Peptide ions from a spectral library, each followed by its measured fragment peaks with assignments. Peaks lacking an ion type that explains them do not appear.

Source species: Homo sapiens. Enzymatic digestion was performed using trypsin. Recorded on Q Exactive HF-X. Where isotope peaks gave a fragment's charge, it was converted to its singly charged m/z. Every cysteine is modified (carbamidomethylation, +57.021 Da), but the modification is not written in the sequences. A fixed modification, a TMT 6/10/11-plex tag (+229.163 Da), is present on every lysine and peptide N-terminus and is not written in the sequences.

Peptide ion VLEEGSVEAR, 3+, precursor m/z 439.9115
102.055 | 64 "imm. E"; 112.087 | 5 "imm. R-17"; 117.066 | 3 "int(GS-28)"; 145.061 | 3 "int(GS)"; 158.093 | 17 "y1-17"
159.077 | 2 "int(EG-28)"; 159.113 | 16 "int(SV-28)"; 169.061 | 4 "int(EG-18)"; 173.093 | 3 "int(EA-28)"; 175.120 | 45 "y1"
187.072 | 2 "int(EG)"; 187.108 | 7 "int(SV)"; 201.088 | 5 "int(EA)"; 201.124 | 4 "int(VE-28)"; 229.119 | 6 "int(VE)"
229.130 | 12 "y2-17"; 230.171 | 94 "intact tag"; 237.638 | 3 "y4^2"; 246.157 | 58 "y2"; 301.245 | 34 "a1"
329.240 | 100 "b1"; 357.189 | 11 "y3-18"; 358.173 | 4 "y3-17"; 375.200 | 59 "y3"; 414.329 | 8 "a2"
442.324 | 80 "b2"; 474.267 | 24 "y4"; 543.372 | 14 "a3"; 561.301 | 17 "y5"; 571.367 | 73 "b3"
600.312 | 8 "y6-18"; 618.322 | 29 "y6"; 672.415 | 4 "a4"; 700.410 | 11 "b4"; 729.355 | 7 "y7-18"
747.365 | 5 "y7"; 757.431 | 11 "b5"; 826.453 | 8 "b6-18"
Assignment confidence: 99%

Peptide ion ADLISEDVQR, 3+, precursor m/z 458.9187
101.071 | 2 "imm. Q"; 102.055 | 5 "imm. E"; 112.087 | 2 "imm. R-17"; 157.109 | 1 "y1-18"; 158.093 | 3 "y1-17"
175.120 | 18 "y1"; 187.108 | 4 "int(DV-28)"; 189.088 | 7 "int(SE-28)"; 199.072 | 2 "int(SE-18)"; 201.124 | 1 "int(IS)"
215.103 | 2 "int(DV)"; 217.083 | 6 "int(SE)"; 227.067 | 1 "int(ED-18)"; 228.135 | 2 "int(VQ)"; 230.171 | 31 "intact tag"
245.078 | 1 "int(ED)"; 286.152 | 9 "y2-17"; 301.208 | 4 "b1"; 303.178 | 6 "y2"; 332.110 | 9 "int(SED)"
402.247 | 20 "y3"; 416.236 | 100 "b2"; 431.178 | 1 "int(SEDV)"; 500.248 | 2 "y4-17"; 501.325 | 10 "a3"
517.274 | 17 "y4"; 529.320 | 44 "b3"; 614.410 | 2 "a4"; 628.307 | 3 "y5-18"; 642.405 | 5 "b4"
646.317 | 6 "y5"; 711.426 | 3 "b5-18"; 715.340 | 1 "y6-18"; 729.436 | 1 "b5"; 733.350 | 27 "y6"
Assignment confidence: 99%